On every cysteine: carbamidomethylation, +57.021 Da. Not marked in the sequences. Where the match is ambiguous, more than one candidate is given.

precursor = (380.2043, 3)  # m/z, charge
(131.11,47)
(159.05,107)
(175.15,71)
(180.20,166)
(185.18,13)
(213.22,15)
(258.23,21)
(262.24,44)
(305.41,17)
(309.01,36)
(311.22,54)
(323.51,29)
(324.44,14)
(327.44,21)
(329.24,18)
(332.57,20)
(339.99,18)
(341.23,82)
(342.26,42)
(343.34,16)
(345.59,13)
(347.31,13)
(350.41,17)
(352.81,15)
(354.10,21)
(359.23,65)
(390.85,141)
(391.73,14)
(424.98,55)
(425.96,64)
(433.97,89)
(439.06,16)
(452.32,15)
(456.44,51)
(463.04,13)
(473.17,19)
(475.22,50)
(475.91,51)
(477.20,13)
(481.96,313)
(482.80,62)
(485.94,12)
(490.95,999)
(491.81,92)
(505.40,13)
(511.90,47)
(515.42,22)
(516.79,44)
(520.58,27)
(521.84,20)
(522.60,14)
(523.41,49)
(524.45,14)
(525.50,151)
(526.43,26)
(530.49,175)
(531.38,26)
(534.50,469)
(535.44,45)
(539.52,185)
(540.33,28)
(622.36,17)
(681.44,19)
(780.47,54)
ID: RHKTCPSPR (60%); else DLNDRPVGPR (10%); else other (30%)
Annotated peaks, taking the likeliest candidate: {"y3++": 180.20, "b6++": 390.85, "y3-H2O+": 341.23, "y1+": 175.15, "b6+": 780.47, "y4+": 456.44, "b4+": 523.41, "b4++": 262.24, "b4+ isotope": 524.45}

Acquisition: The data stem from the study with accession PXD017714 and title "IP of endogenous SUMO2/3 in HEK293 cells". Source organism: Homo sapiens. Experimental condition: strain: HEK293 Flp-In T-REx; material: cells; genotype: tetracycline-inducible BirA*-glucocorticoid receptor (wild type GR); extract: normal mouse IgG immunoprecipitation (control). The peptides come from proteins digested with trypsin. MS instrument: LTQ Orbitrap Elite | fragmentation: CID. Low-resolution MS/MS; allow 0.5 m/z on fragment masses.